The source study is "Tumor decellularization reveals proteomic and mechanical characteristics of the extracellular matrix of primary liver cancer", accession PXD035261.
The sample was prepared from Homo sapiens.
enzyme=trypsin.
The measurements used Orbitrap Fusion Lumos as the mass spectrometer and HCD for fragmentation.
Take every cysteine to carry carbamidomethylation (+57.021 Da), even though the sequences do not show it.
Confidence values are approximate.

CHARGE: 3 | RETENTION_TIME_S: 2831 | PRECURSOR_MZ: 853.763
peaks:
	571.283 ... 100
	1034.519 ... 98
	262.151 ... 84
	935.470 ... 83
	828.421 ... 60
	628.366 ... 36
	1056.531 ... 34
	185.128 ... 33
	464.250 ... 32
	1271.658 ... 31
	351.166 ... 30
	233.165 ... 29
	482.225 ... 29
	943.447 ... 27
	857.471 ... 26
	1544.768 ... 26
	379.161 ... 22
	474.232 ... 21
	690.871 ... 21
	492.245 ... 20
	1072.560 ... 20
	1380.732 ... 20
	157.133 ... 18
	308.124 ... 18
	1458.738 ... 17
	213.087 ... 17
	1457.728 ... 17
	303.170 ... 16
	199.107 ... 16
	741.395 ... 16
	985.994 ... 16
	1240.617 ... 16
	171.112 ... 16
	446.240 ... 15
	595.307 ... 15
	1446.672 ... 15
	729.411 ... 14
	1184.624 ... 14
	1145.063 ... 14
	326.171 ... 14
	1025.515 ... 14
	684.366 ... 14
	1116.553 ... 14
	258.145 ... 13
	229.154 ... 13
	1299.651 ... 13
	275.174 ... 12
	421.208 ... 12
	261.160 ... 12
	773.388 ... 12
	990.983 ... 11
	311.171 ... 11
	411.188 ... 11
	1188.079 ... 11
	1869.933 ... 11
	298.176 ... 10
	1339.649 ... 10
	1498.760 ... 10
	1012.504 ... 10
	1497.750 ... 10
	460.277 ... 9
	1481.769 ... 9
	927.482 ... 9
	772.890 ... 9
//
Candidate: IASGYPTPDISWSKLDGSLPPDSR (confidence 0.99)
PTMs: none | Chemical formula: C114H175N29O38 | Share of listed intensity explained: 66% | Protein match: Basement membrane-specific heparan sulfate proteoglycan core protein (HSPG2, P98160) | Residues: 3597-3620 | Protein's organism: Homo sapiens | Measured neutral mass: 2558.267 Da
Peaks accounted for:
571.283  y5
1034.519  y19++
262.151  y2
935.470  y17++
828.421  y8
1056.531  y10
185.128  b2
464.250  a5
1271.658  y12
943.447  y9
1544.768  y14
379.161  internal-ASGY
474.232  y4
492.245  b5
157.133  a2
308.124  internal-SGY
1458.738  y13 isotope
213.087  internal-PD
1457.728  y13
199.107  internal-PT
985.994  y18++
171.112  internal-PT-CO
1184.624  y11
326.171  internal-PDI
1025.515  y19-H2O++
684.366  y6
258.145  internal-GSL
773.388  y14++ isotope
311.171  b4-H2O
411.188  internal-PTPD
1188.079  y22++
1869.933  y17
298.176  internal-SLP
772.890  y14++